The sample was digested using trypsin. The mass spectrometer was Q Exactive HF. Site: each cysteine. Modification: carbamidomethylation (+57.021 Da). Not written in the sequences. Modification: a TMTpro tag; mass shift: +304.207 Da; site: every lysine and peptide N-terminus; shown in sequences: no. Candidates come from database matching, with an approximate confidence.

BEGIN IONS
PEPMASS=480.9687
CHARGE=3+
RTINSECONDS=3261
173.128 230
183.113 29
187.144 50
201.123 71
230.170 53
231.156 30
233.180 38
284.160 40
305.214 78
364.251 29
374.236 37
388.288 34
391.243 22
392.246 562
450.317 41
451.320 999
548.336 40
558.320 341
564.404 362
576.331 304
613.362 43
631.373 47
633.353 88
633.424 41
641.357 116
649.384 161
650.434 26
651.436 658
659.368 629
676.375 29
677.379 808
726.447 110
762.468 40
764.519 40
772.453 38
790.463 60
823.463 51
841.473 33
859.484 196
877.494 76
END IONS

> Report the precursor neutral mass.
1439.884 Da, obtained as 3 × (m/z − 1.00728).

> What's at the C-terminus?
Residue: lysine (K).

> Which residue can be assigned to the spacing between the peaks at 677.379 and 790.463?
The difference is 113.084, which corresponds to leucine or isoleucine (L/I), residue mass 113.084.

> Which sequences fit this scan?
SPSTISLK - 0.99

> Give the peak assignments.
173.128 is internal IS-CO | 183.113 is internal IS-H2O | 201.123 is internal IS | 305.214 is tag ion | 364.251 is a1 | 392.246 is b1 | 451.320 is y1 | 548.336 is a3 | 558.320 is b3-H2O | 564.404 is y2 | 576.331 is b3 | 633.424 is y3-H2O | 649.384 is a4 | 651.436 is y3 | 659.368 is b4-H2O | 677.379 is b4 | 762.468 is a5 | 764.519 is y4 | 772.453 is b5-H2O | 790.463 is b5 | 859.484 is b6-H2O | 877.494 is b6

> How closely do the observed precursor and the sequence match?
With a calculated m/z of 480.9688, the error comes to -0.1 ppm.

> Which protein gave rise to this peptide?
Protein piccolo (Pclo, Q9JKS6), residues 125 to 132.

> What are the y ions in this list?
y1, y2, y3 and y4.